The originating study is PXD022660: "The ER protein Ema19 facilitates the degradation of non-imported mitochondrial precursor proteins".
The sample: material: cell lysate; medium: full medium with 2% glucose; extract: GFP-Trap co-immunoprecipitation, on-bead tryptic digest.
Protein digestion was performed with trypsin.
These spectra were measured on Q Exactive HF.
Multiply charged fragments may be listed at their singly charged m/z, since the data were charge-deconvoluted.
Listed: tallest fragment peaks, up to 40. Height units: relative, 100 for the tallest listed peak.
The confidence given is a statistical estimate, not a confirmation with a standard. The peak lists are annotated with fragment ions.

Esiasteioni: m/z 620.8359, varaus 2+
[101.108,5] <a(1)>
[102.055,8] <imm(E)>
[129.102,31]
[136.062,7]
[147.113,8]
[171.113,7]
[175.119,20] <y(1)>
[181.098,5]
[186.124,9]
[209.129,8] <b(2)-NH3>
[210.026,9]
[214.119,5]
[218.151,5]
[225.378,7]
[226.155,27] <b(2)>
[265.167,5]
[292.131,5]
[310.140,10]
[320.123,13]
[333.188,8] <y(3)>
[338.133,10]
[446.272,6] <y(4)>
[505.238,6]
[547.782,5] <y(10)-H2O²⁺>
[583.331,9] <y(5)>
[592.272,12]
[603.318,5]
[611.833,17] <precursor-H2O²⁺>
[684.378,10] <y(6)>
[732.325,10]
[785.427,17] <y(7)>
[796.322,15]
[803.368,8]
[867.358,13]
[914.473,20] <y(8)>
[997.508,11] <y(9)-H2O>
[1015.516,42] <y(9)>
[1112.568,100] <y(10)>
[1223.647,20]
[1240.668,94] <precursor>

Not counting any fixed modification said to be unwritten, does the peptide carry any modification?
Nope.

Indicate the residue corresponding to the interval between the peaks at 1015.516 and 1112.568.
The gap is 97.052, which matches proline (P), residue mass 97.053.

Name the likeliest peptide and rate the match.
KPTETTHLSAR
Estimated probability: 99%

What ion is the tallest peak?
The annotation at m/z 1112.568 is y(10), which stands for the last 10 residues (PTETTHLSAR), charge 1+.

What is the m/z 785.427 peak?
Ion y(7) is the peak at m/z 785.427: the last 7 residues (TTHLSAR), charge 1+.

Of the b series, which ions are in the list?
b2.

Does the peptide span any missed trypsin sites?
Missed cleavages: none.